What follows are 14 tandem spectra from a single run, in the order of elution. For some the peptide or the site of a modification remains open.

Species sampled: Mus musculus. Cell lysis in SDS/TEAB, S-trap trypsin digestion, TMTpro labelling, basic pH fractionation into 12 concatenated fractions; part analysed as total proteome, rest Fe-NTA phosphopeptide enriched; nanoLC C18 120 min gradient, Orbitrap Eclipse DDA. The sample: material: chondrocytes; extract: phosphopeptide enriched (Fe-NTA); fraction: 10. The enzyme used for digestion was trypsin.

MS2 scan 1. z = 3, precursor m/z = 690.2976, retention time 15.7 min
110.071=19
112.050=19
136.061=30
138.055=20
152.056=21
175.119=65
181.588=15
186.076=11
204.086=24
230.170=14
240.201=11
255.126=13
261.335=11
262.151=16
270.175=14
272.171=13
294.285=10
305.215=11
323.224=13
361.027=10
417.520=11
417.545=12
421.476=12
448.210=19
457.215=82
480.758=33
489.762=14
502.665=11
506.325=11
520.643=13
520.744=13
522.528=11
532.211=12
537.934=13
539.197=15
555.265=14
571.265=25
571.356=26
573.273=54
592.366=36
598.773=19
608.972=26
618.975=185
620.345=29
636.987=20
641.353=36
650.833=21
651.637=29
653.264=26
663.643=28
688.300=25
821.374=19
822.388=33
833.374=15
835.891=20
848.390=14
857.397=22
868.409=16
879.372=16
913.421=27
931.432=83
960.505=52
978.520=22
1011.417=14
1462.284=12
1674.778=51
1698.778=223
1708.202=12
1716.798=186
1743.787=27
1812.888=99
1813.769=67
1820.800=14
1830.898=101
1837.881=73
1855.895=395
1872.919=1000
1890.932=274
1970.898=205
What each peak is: 110.071: imm(H), 175.119: y1, 262.151: y2, 305.215: tag ion, 457.215: y8-H3PO4^2+, 480.758: b6-H3PO4^2+, 520.744: b6-H2O^2+, 555.265: y5-H2O, 573.273: y5, 688.300: y6, 913.421: y8-H3PO4, 960.505: b6-H3PO4
Best match: [TMTpro]-S[Phospho]RESVDS[Phospho]RDSSHSR
Match confidence: 0.75
Close rivals: [TMTpro]-SRES[Phospho]VDS[Phospho]RDSSHSR 0.15
The site of the modification is ambiguous.
Protein match: Thyroid hormone receptor-associated protein 3 (Thrap3, Q569Z6); Neutral mass: 2067.871 Da

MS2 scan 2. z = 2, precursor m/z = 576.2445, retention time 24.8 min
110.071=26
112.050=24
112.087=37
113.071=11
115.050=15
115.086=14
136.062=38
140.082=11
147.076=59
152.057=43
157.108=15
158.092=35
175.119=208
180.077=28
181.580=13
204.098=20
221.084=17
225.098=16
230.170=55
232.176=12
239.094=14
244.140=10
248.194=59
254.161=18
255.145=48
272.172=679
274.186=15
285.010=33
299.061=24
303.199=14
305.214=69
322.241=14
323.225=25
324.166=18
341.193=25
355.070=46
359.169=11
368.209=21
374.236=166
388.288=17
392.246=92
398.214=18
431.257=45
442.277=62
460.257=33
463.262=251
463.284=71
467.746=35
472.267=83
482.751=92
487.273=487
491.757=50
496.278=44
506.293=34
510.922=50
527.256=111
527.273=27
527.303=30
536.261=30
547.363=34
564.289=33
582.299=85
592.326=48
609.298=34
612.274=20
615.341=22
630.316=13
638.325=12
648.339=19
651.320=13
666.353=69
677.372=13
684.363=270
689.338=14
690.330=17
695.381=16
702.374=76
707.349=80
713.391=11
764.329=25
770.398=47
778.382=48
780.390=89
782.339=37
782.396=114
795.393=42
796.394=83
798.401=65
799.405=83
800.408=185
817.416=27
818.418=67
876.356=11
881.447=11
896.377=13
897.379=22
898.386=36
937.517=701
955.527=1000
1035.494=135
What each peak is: 112.087: imm(R-NH3), 157.108: y1-H2O, 158.092: y1-NH3, 175.119: y1, 254.161: y2-H2O, 255.145: y2-NH3, 272.172: y2, 305.214: tag ion, 341.193: y3-H3PO4, 431.257: b2-H3PO4, 527.256: precursor-H3PO4^2+, 582.299: y6-H3PO4, 615.341: b4-H3PO4, 782.339: b5-H3PO4
Best match: [TMTpro]-S[Phospho]GPSS[Phospho]PR
Match confidence: 0.85
Close rivals: [TMTpro]-SGPS[Phospho]S[Phospho]PR 0.10
The site of the modification is ambiguous.
Mass error: -0.1 ppm; Share of listed intensity explained: 19%; Protein match: Pleckstrin homology domain-containing family H member 2 (Plekhh2, Q8C115); Neutral mass: 1150.474 Da

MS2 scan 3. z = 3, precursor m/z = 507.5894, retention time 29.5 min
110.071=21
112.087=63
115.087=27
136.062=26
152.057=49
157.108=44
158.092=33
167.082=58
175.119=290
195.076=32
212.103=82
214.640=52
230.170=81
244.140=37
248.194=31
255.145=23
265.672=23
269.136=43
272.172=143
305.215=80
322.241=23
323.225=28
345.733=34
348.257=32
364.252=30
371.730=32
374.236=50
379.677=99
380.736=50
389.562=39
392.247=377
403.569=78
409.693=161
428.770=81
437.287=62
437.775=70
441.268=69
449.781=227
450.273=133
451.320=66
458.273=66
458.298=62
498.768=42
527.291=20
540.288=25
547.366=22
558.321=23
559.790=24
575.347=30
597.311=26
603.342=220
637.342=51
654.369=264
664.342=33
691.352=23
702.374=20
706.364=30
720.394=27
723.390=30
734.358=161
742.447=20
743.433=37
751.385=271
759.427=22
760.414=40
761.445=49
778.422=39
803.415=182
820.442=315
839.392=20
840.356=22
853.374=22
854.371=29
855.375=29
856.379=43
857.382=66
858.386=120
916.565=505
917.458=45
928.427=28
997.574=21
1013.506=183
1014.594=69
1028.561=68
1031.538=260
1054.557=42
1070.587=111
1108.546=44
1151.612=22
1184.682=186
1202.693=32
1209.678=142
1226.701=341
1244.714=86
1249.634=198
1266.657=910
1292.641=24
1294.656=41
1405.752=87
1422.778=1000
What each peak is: 112.087: imm(R-NH3), 157.108: y1-H2O, 158.092: y1-NH3, 175.119: y1, 214.640: y3^2+, 255.145: y2-NH3, 272.172: y2, 305.215: tag ion, 364.252: a1, 392.247: b1, 540.288: y4-NH3, 575.347: a3, 603.342: b3, 637.342: y5-NH3, 654.369: y5, 723.390: y6-H3PO4, 820.442: y7-H3PO4, 1031.538: y9-H3PO4, 1151.612: b8-H3PO4
Best match: [TMTpro]-SPNPS[Phospho]PERPR
Match confidence: 0.99
Mass error: -0.3 ppm; Share of listed intensity explained: 24%; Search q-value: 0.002; Protein match: Centrosomal protein of 89 kDa (Cep89, Q9CZX2); Neutral mass: 1519.746 Da

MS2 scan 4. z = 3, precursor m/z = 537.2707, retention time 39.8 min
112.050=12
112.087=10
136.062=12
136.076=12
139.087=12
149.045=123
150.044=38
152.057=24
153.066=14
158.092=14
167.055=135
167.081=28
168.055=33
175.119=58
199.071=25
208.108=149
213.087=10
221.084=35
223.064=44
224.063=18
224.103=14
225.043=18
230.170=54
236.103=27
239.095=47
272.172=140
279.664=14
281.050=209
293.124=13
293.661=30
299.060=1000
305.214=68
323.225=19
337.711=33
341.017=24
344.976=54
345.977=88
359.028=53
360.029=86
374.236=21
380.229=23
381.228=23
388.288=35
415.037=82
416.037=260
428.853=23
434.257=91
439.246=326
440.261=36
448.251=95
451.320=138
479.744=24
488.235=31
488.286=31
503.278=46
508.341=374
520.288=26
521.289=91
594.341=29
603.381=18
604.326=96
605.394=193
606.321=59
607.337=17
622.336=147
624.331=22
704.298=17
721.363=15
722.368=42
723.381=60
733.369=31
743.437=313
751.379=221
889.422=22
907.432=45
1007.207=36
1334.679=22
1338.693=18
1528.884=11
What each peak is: 305.214: tag ion, 337.711: y4-H3PO4^2+, 381.228: y5-H3PO4^2+, 434.257: b1, 451.320: y1, 503.278: b2-H2O, 508.341: y2, 521.289: b2, 594.341: a3, 604.326: b3-H2O, 605.394: y3, 622.336: b3, 723.381: a4, 733.369: b4-H2O, 751.379: b4, 907.432: b6-H3PO4
Best match: [TMTpro]-ESTESS[Phospho]PGK[TMTpro]
Match confidence: 0.95
Mass error: +0.6 ppm; Share of listed intensity explained: 28%; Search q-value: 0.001; Protein match: ADP-sugar pyrophosphatase (Nudt5, Q9JKX6); Neutral mass: 1608.790 Da

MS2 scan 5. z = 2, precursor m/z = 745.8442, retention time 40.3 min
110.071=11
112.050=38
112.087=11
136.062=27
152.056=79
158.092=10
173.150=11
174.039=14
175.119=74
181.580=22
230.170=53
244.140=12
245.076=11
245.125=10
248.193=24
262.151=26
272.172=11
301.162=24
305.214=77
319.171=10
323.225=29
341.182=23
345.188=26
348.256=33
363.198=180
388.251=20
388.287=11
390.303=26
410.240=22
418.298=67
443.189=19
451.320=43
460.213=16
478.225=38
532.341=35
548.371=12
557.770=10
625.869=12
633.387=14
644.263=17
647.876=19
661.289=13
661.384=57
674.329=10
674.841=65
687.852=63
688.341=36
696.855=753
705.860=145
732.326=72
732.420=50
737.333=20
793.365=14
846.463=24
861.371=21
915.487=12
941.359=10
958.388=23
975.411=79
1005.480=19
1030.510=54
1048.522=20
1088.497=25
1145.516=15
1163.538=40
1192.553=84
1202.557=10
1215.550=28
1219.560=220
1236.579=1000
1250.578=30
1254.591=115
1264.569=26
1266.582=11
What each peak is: 112.087: imm(R-NH3), 158.092: y1-NH3, 175.119: y1, 244.140: y2-H2O, 245.125: y2-NH3, 262.151: y2, 305.214: tag ion, 345.188: y3-H2O, 363.198: y3, 390.303: a1, 418.298: b1, 460.213: y4-H2O, 478.225: y4, 532.341: b2, 633.387: a3, 661.289: y6-H3PO4, 661.384: b3, 696.855: precursor-H3PO4^2+, 732.326: y7-H3PO4, 732.420: b4, 737.333: precursor-NH3^2+, 846.463: b5, 861.371: y8-H3PO4, 915.487: b6-H3PO4, 975.411: y9-H3PO4, 1030.510: b7-H3PO4
Best match: [TMTpro]-LNEANS[Phospho]DTSR
Match confidence: 0.99
Mass error: +0.3 ppm; Share of listed intensity explained: 40%; Protein match: Ran-binding protein 3 (Ranbp3, Q9CT10); Neutral mass: 1489.674 Da

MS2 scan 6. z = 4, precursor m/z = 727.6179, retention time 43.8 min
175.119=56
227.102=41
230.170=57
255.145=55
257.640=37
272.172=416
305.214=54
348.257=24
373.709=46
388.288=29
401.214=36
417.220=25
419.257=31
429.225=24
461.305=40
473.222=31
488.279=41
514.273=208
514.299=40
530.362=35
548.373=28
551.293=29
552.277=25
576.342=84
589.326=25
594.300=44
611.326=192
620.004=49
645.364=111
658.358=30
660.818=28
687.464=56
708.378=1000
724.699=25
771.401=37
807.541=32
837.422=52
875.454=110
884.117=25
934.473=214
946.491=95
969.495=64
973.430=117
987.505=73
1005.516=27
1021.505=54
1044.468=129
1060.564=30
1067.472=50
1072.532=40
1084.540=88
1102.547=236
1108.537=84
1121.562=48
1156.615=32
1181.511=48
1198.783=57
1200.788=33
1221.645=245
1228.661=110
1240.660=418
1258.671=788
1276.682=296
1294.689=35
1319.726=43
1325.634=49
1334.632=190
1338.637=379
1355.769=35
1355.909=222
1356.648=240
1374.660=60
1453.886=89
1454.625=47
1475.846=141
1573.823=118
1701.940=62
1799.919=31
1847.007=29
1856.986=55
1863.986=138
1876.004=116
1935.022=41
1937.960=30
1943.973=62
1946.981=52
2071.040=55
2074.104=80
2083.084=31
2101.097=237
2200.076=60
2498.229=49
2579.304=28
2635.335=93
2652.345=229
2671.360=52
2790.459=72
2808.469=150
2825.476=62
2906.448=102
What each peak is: 175.119: y1, 227.102: internal PE, 257.640: y5^2+, 305.214: tag ion, 373.709: b4-H3PO4^2+, 417.220: y4, 514.273: y5, 530.362: internal PK[TMTpro], 576.342: b2, 594.300: y6-NH3, 611.326: y6, 645.364: b3-H3PO4, 708.378: y7, 837.422: y8, 875.454: b5-H3PO4, 934.473: y9, 946.491: b6-H3PO4, 973.430: b5, 1021.505: y10, 1044.468: b6, 1108.537: y11, 1334.632: y13, 1475.846: b8-H3PO4, 1573.823: b8, 1701.940: b10-H3PO4, 1799.919: b10, 1863.986: y15, 1876.004: b12-H3PO4, 1935.022: y16, 2071.040: b13, 2200.076: b14
Best match: [TMTpro]-RDS[Phospho]TEAPK[TMTpro]PESSPEPPPGQGR
Match confidence: 0.85
Close rivals: [TMTpro]-RDST[Phospho]EAPK[TMTpro]PESSPEPPPGQGR 0.15
The site of the modification is ambiguous.
Mass error: +0.1 ppm; Share of listed intensity explained: 36%; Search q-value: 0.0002; Neutral mass: 2906.442 Da

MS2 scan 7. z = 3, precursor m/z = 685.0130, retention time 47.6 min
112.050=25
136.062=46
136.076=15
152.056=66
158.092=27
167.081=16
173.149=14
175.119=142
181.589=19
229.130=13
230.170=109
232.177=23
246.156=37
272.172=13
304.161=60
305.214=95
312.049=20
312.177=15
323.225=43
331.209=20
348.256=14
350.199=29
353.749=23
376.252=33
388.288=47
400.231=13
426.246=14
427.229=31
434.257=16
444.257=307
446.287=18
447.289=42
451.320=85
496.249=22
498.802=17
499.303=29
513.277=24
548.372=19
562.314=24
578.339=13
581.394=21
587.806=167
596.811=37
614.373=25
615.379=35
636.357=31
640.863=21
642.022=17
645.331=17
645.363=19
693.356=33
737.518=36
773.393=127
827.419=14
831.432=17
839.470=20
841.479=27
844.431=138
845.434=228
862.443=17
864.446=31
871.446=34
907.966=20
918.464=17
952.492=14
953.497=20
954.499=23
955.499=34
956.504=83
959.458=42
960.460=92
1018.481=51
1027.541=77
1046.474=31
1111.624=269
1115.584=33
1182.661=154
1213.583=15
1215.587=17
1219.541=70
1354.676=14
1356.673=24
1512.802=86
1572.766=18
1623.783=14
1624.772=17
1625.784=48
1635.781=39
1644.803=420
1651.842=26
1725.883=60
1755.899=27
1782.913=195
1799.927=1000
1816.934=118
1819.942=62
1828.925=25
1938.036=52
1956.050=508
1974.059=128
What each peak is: 136.076: imm(Y), 158.092: y1-NH3, 175.119: y1, 229.130: y2-NH3, 246.156: y2, 305.214: tag ion, 426.246: y4-H2O, 427.229: y4-NH3, 444.257: y4, 498.802: b4^2+, 513.277: y5-H3PO4, 737.518: b1, 773.393: y7-H3PO4, 844.431: y8-H3PO4, 959.458: y9-H3PO4, 1111.624: b5, 1182.661: b6
Best match: [TMTpro]-K[TMTpro]GSDDAPYS[Phospho]PTAR
Match confidence: 0.99
Mass error: -0.1 ppm; Share of listed intensity explained: 22%; Protein match: Lysine-specific demethylase PHF2 (Phf2, Q9WTU0); Neutral mass: 2052.017 Da

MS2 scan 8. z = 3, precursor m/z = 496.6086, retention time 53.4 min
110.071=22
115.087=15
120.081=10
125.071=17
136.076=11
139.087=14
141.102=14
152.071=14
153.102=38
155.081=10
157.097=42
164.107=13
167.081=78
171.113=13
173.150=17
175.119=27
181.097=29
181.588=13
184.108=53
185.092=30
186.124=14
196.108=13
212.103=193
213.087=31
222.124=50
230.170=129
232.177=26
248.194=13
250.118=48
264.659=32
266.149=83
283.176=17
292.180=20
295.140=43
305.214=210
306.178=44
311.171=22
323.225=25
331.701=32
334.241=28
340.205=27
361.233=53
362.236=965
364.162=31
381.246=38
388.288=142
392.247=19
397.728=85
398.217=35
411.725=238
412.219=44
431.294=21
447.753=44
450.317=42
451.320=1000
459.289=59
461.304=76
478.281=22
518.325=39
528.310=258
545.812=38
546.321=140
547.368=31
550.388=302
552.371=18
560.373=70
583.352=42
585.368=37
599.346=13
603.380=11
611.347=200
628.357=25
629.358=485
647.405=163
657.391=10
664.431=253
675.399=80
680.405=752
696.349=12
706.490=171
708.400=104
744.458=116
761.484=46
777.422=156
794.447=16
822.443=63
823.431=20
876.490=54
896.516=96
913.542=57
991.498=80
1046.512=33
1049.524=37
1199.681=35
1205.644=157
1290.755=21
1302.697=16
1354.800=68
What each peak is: 157.097: internal PS-CO, 167.081: internal PS-H2O, 184.108: internal PN-CO, 185.092: internal PS, 212.103: internal PN, 305.214: tag ion, 311.171: internal PNV, 334.241: a1, 362.236: b1, 381.246: y4^2+, 431.294: a2, 451.320: y1, 459.289: b2, 518.325: a3, 528.310: b3-H2O, 546.321: b3, 550.388: y2, 629.358: b4-H3PO4, 647.405: y3-NH3, 664.431: y3, 744.458: y4-NH3, 761.484: y4
Best match: [TMTpro]-GPST[Phospho]PNVK[TMTpro]
Match confidence: 0.75
Close rivals: [TMTpro]-GPS[Phospho]TPNVK[TMTpro] 0.20
The site of the modification is ambiguous.
Protein match: Isoform 2 of Ubiquitin carboxyl-terminal hydrolase 15 (Usp15, Q8R5H1-2); Neutral mass: 1486.804 Da

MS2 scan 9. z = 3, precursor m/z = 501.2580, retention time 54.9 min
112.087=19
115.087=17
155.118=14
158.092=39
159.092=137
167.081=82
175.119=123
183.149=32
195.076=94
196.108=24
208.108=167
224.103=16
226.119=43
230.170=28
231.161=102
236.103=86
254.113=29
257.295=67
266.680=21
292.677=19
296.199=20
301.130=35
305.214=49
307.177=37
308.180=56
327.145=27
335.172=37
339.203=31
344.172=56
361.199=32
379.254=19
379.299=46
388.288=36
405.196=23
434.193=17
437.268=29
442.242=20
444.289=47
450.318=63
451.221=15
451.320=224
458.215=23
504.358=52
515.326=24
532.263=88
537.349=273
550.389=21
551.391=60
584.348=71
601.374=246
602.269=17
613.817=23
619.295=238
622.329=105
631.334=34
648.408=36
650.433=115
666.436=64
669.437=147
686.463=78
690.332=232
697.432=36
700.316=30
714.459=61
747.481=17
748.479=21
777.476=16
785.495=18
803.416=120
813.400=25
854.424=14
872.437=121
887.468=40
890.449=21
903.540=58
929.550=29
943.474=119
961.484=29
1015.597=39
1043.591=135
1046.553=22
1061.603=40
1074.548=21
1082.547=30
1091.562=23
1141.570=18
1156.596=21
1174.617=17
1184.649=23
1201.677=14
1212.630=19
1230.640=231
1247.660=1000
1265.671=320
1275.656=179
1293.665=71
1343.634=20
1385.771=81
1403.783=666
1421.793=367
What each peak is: 112.087: imm(R-NH3), 158.092: y1-NH3, 159.092: imm(W), 175.119: y1, 231.161: b1^2+, 266.680: b2^2+, 305.214: tag ion, 344.172: y2-NH3, 361.199: y2, 442.242: b5^2+, 458.215: y3-NH3, 504.358: a2, 515.326: b2-NH3, 532.263: y4, 601.374: b3-H3PO4, 602.269: y5-NH3, 619.295: y5, 690.332: y6, 714.459: b4-H3PO4, 785.495: b5-H3PO4, 803.416: y7, 872.437: y8-H3PO4, 929.550: b7-H3PO4, 943.474: y9-H3PO4, 1043.591: b8-H3PO4, 1141.570: b8
Best match: [TMTpro]-RAS[Phospho]LASGNWR
Match confidence: 0.99
Mass error: -0.1 ppm; Share of listed intensity explained: 26%; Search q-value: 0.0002; Protein match: Melanoma-associated antigen D1 (Maged1, Q9QYH6); Neutral mass: 1500.752 Da

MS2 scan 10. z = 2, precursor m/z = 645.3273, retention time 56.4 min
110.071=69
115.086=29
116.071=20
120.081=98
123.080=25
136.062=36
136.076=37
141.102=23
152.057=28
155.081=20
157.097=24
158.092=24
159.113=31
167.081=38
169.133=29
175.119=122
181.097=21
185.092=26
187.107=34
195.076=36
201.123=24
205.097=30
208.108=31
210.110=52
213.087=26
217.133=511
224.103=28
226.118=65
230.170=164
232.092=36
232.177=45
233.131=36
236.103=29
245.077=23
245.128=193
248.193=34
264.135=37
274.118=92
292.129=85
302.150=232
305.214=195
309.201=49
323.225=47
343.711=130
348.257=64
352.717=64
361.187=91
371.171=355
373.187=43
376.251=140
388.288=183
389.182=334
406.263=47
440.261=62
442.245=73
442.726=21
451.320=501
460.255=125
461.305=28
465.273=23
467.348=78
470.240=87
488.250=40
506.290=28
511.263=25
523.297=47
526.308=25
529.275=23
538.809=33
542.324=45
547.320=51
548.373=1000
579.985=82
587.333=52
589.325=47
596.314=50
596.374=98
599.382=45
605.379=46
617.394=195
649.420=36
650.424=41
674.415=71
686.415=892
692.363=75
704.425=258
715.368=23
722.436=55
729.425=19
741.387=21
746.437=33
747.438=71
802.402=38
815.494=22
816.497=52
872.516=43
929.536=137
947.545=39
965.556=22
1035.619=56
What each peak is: 120.081: imm(F), 305.214: tag ion, 352.717: y4-H3PO4^2+, 451.320: y1, 460.255: a4, 470.240: b4-H2O, 488.250: b4, 548.373: y2, 617.394: y3-H3PO4, 704.425: y4-H3PO4, 715.368: y3, 802.402: y4
Best match: [Acetyl]-GQLFSS[Phospho]PK[TMTpro]
Match confidence: 0.98
Mass error: +0.9 ppm; Share of listed intensity explained: 28%; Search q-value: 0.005; Protein match: Interferon-inducible GTPase 1 (Iigp1, Q9QZ85); Neutral mass: 1288.640 Da

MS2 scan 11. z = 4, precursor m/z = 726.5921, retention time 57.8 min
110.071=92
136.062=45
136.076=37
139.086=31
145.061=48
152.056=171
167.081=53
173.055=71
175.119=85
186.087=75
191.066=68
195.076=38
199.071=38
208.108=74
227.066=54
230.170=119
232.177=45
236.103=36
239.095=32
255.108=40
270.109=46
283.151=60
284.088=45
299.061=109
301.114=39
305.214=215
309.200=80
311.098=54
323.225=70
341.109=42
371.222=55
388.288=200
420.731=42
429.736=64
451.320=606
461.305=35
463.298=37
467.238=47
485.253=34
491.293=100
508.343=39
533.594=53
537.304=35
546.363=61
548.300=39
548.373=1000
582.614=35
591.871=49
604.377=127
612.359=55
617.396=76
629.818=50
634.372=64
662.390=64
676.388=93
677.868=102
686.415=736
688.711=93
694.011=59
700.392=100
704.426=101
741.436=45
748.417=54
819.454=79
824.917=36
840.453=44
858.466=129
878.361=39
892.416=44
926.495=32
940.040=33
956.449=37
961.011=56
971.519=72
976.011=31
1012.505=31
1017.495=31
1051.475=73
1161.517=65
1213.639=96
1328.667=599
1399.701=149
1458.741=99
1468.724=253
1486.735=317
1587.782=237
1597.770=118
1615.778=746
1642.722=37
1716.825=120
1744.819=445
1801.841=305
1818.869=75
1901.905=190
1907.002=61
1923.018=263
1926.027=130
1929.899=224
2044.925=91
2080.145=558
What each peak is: 110.071: imm(H), 145.061: internal SG, 173.055: internal GD, 186.087: internal GQ, 305.214: tag ion, 309.200: y3-H2O^2+, 371.222: b3^2+, 451.320: y1, 463.298: a1, 467.238: b10^3+, 491.293: b1, 548.373: y2, 604.377: b2, 617.396: y3-H2O, 704.426: y4-H3PO4, 741.436: b3, 892.416: b14-H2O^2+, 956.449: y6-NH3, 1213.639: b8, 1328.667: b9, 1399.701: b10, 1458.741: a11, 1468.724: b11-H2O, 1486.735: b11, 1587.782: a12, 1597.770: b12-H2O, 1615.778: b12, 1716.825: a13, 1744.819: b13, 1801.841: b14, 1901.905: a15, 1929.899: b15
Best match: [TMTpro]-WLHSGRGDDASEEGQNGS[Phospho]SPK[TMTpro] selected as M+1
Match confidence: 0.90
Share of listed intensity explained: 55%; Neutral mass: 2902.339 Da (M+1 peak)

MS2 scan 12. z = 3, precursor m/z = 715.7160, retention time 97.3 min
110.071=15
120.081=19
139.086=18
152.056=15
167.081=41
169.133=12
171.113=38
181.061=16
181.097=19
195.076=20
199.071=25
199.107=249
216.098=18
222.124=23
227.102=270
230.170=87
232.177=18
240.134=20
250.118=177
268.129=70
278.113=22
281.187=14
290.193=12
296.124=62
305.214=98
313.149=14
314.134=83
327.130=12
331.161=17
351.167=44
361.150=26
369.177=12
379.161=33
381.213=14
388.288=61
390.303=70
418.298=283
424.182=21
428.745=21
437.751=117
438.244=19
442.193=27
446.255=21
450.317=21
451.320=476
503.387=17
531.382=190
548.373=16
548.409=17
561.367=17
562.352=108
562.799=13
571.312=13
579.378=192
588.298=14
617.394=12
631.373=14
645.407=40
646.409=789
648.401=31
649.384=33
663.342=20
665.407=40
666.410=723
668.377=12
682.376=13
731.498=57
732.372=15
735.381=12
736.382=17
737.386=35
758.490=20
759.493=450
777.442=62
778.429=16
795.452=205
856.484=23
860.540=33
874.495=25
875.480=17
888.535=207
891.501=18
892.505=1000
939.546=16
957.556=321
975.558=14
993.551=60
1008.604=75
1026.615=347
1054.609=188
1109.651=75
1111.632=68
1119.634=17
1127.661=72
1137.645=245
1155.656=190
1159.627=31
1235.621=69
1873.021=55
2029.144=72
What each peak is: 171.113: internal PT-CO, 181.097: internal PT-H2O, 199.107: internal PT, 216.098: internal SQ, 227.102: internal PE, 290.193: y2^2+, 296.124: internal PES-H2O, 305.214: tag ion, 314.134: internal PES, 390.303: a1, 418.298: b1, 437.751: y5-H2O^2+, 438.244: y5-NH3^2+, 442.193: internal PESQ, 451.320: y1, 503.387: a2, 531.382: b2, 561.367: y2-H2O, 562.352: y2-NH3, 579.378: y2, 646.409: b3, 648.401: y3-H2O, 649.384: y3-NH3, 666.410: y3, 731.498: a4, 759.493: b4, 777.442: y4-H2O, 778.429: y4-NH3, 795.452: y4, 860.540: a5, 874.495: y5-H2O, 875.480: y5-NH3, 888.535: b5, 892.505: y5, 957.556: b6-H3PO4, 993.551: y6, 1054.609: b7-H3PO4, 1155.656: b8-H3PO4, 1159.627: y8-H3PO4, 1235.621: b8-H2O
Best match: [TMTpro]-LIDLES[Phospho]PTPESQK[TMTpro]
Match confidence: 0.99
Mass error: -0.1 ppm; Share of listed intensity explained: 75%; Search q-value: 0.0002; Protein match: Signal-induced proliferation-associated 1-like protein 1 (Sipa1l1, Q8C0T5); Neutral mass: 2144.126 Da

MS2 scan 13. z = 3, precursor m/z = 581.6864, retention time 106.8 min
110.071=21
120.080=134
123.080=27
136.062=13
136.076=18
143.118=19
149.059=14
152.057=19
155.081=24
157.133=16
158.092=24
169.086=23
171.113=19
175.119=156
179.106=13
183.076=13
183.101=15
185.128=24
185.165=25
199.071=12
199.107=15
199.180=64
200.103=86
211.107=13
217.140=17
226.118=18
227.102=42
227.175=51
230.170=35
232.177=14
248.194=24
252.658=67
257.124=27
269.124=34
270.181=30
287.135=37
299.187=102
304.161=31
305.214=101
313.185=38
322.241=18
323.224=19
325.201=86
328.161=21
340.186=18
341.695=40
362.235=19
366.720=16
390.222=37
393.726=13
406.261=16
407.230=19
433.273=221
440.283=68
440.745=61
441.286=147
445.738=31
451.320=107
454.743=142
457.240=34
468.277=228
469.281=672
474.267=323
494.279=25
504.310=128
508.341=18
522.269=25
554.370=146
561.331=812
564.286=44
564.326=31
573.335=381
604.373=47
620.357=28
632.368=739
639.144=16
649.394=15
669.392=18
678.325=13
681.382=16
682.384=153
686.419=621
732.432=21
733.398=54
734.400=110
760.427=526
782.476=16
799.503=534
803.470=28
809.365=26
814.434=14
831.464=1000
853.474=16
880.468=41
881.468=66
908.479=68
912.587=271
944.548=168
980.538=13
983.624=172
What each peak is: 143.118: internal GL-CO, 157.133: internal AL-CO, 158.092: y1-NH3, 171.113: internal GL, 175.119: y1, 185.128: internal AL, 199.180: internal LI-CO, 200.103: internal AQ, 227.175: internal LI, 257.124: internal GAQ, 270.181: internal LVG, 287.135: y2-NH3, 304.161: y2, 305.214: tag ion, 313.185: internal QAL, 328.161: internal AGAQ, 433.273: b1, 457.240: y4-NH3, 474.267: y4, 504.310: b2, 561.331: b3, 573.335: y5, 604.373: a4, 632.368: b4, 669.392: y6-NH3, 686.419: y6, 732.432: a5, 760.427: b5, 782.476: y7-NH3, 799.503: y7, 803.470: a6, 814.434: b6-NH3, 831.464: b6, 912.587: y8, 944.548: b7, 983.624: y9
Best match: [TMTpro]-QAGAQALILVGLER
Match confidence: 0.99
Mass error: -0.1 ppm; Share of listed intensity explained: 66%; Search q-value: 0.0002; Protein match: Collagen alpha-3(VI) chain (Col6a3, E9PWQ3); Neutral mass: 1742.037 Da

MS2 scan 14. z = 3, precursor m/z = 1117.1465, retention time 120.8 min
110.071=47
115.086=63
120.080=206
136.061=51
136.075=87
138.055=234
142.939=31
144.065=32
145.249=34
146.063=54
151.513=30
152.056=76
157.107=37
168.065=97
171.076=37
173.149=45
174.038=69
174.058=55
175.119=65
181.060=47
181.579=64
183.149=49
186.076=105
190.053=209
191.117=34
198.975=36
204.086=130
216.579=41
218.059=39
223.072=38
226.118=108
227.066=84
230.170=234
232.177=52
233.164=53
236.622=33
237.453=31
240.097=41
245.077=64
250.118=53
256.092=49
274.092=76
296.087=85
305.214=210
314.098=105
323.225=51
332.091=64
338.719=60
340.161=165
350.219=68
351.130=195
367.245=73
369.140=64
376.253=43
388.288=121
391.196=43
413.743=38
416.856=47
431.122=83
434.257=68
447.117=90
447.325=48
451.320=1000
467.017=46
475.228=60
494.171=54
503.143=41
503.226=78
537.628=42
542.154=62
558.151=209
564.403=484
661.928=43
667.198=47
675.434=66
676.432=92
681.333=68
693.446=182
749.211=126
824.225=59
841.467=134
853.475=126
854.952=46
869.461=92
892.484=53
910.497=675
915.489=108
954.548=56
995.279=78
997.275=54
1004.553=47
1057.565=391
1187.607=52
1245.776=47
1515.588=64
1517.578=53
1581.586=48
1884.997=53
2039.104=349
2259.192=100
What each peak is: 120.080: imm(F), 136.075: imm(Y), 190.053: b1, 218.059: internal GC[Carbamidomethyl], 226.118: internal PQ, 227.066: internal ED-H2O, 245.077: internal ED, 305.214: tag ion, 340.161: internal PQN, 367.245: internal PLR, 391.196: internal NYL, 451.320: y1, 494.171: internal FGC[Carbamidomethyl]E, 503.143: b4-H2O, 503.226: internal PQNY, 564.403: y2, 675.434: y3-H2O, 693.446: y3, 749.211: b6-H2O, 853.475: y4, 892.484: y5-H2O, 910.497: y5, 995.279: b8-H2O, 1057.565: y6, 2039.104: y14
Best match: [Acetyl]-M[Oxidation]EDSMDMDMS[Phospho]PLRPQNYLFGC[Carbamidomethyl]ELK[TMTpro]
Match confidence: 0.80
Close rivals: [Acetyl]-MEDSM[Oxidation]DMDMS[Phospho]PLRPQNYLFGC[Carbamidomethyl]ELK[TMTpro] 0.05
The site of the modification is ambiguous.
Protein match: Nucleophosmin (Npm1, Q61937); Neutral mass: 3348.418 Da